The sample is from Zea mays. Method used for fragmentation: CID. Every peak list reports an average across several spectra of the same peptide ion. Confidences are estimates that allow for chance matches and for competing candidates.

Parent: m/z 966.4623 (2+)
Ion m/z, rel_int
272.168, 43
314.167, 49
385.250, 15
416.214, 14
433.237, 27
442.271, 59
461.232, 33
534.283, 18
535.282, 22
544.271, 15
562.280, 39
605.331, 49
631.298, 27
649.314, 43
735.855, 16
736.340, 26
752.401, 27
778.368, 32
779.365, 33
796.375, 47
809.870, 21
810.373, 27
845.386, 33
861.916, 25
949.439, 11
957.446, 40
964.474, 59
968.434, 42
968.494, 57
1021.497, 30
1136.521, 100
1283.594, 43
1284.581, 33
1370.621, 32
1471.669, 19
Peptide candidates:
1. LEAFTSFN[Deamidated]GPDFYGLPR [99%]
Mods: deamidation on N8 | Chemical formula: C91H126N20O27 | Calculated mass: 1930.9101 Da | Share of listed intensity explained: 85% | Order taken from the database: L1-E2, P10-D11, P16-R17
Matched peaks:
272.168: y2
385.250: y3
442.271: y4
605.331: y5
752.401: y6
964.474: y8
1021.497: y9
1136.521: y10
1283.594: y11
1370.621: y12
1471.669: y13
736.340: y13(2+)
809.870: y14(2+)
845.386: y15(2+)
314.167: b3
461.232: b4
562.280: b5
649.314: b6
796.375: b7
968.434: b9
544.271: b5-18
631.298: b6-18
778.368: b7-18
433.237: a4
534.283: a5
957.446: parent-18(2+)
810.373: y14(2+)+i
1284.581: y11+i